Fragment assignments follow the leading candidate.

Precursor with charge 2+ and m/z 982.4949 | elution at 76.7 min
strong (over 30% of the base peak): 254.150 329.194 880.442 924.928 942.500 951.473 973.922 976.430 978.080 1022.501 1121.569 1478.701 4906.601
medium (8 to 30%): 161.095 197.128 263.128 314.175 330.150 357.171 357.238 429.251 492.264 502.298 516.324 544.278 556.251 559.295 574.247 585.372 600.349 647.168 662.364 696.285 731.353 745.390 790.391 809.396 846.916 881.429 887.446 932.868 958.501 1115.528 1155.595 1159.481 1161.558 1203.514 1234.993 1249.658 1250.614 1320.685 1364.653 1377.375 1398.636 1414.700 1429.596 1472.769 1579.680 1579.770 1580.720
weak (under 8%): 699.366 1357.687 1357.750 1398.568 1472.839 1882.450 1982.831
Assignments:
- y3 +GPR, 329.194
- y4 +Y, 492.264
- y6 +GI, 662.364
- y7 +M[+15.9949], 809.396
- y8 +A, 880.442
- y9 +A, 951.473
- y10 +A, 1022.501
- y11 +V, 1121.569
- y12 +Q, 1249.658
- y13 +D, 1364.653
- y15 +GG, 1478.701
- y16 +T, 1579.770
- y16²⁺, 790.391
- y17²⁺ +I, 846.916
- b10, 942.500
- b13 +AAA, 1155.595
- b16 +M[+15.9949]GI, 1472.769
- y14-CH4SO, 1357.687
- y15-NH3²⁺, 731.353
- b2-H2O, 197.128
- b3-H2O, 254.150
Best match: LTGITGGDQVAAAM[+15.9949]GIYGPR
Confidence: 0.99
Mods: oxidation on M14
Formula: C84H138N24O28S
Bonds covered: 13 of 19
From protein: Sedoheptulose-1,7-bisphosphatase, chloroplastic (At3g55800, P46283)
Protein positions: 203-222
Protein's organism: Arabidopsis thaliana
Observed mass: 1962.975 Da

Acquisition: Source species: Arabidopsis thaliana. The proteins underwent trypsin digestion. What were the spectra measured on? TripleTOF 5600.